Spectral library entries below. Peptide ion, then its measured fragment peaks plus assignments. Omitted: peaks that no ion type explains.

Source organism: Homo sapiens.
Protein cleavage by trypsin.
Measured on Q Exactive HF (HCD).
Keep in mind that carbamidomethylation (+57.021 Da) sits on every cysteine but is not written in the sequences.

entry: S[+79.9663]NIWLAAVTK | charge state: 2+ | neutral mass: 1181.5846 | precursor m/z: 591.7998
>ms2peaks
147.113; 17% y1+ | 184.072; 29% b2-H3PO4+ | 282.049; 22% b2+ | 297.156; 58% b3-H3PO4+ | 489.305; 23% y5+ | 542.812; 29% precursor-H3PO4++ | 602.387; 34% y6+ | 788.468; 100% y7+
Estimated confidence: secure, 99%